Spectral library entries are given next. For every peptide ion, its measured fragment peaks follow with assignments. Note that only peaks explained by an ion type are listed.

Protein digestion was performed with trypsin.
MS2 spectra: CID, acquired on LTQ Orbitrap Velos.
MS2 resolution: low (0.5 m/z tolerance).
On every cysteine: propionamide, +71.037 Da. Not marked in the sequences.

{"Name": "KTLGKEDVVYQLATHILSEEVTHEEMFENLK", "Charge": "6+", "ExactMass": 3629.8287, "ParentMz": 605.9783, "peak_mz": [325.8, 486.0, 503.4, 528.4, 562.2, 567.6, 631.6, 639.3, 650.4, 651.5, 688.1, 689.1, 729.7, 791.1, 833.6, 899.3, 951.2], "rel_int": [6, 23, 11, 6, 13, 22, 45, 19, 14, 6, 10, 33, 26, 100, 12, 9, 40], "annotation": ["y5 2+", "b9 2+", "y4", "b5", "b15 3+", "b10 2+", "b11 2+", "b6-H2O or y10 2+", "y5", "y5 13C", "b12 2+", "y11 2+", "y18 3+", "y20 3+", "b15-H2O 2+ or y21 3+", "b16 2+", "b25 3+"]}
Certainty: confident, 99%

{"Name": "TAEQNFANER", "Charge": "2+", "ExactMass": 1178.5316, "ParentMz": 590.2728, "peak_mz": [302.1, 304.2, 418.1, 430.2, 489.3, 490.3, 504.2, 527.3, 540.0, 544.4, 581.0, 636.3, 637.4, 674.4, 675.4, 691.2, 750.4, 751.5, 762.4, 878.4, 879.5, 1007.6, 1008.4], "rel_int": [11, 21, 52, 21, 100, 20, 46, 12, 39, 11, 100, 61, 15, 35, 12, 19, 56, 28, 10, 73, 27, 42, 12], "annotation": ["b3", "y2", "y3", "b4", "y4", "y4 13C", "y8 2+", "b5-NH3", "y9 2+", "b5", "precursor-H2O 2+", "y5", "y5 13C", "b6-NH3", "b6-NH3 13C", "b6", "y6", "y6 13C", "b7", "y7", "y7 13C", "y8", "y8 13C"]}
Certainty: confident, 99%